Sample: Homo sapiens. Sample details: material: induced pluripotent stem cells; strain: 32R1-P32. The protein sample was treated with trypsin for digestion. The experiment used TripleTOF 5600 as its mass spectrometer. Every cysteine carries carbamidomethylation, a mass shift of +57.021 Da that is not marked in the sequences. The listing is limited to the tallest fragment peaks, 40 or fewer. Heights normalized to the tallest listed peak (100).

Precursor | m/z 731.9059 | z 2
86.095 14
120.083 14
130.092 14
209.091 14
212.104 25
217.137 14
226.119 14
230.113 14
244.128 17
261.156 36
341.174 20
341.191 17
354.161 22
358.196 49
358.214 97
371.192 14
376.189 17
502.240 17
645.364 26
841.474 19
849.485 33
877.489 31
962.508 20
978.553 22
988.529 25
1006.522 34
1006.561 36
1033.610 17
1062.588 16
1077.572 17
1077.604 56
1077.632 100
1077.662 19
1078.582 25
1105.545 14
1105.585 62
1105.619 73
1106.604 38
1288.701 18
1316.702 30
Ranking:
1. LDFLRPYTVPNK (firm, 99%)
PTMs: none
Elemental formula: C69H107N17O18
Calculated monoisotopic mass: 1461.7980 Da
Precursor error: -0.5 ppm
Bonds covered: 6 of 11
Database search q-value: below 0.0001
From protein: Proteasome subunit beta type-7 (PSMB7, Q99436)
Neutral mass: 1461.797 Da
Residues the ladder does not order: L1-F3, L4-R5, P6-T8
Fragment assignments:
- L/I immonium, 86.095
- F immonium, 120.083
- y2-17, 244.128
- y2, 261.156
- y3, 358.214
- b3, 376.189
- b5, 645.364
- b8-18, 988.529
- b8, 1006.522
- b9, 1105.619
- a11, 1288.701
- b11, 1316.702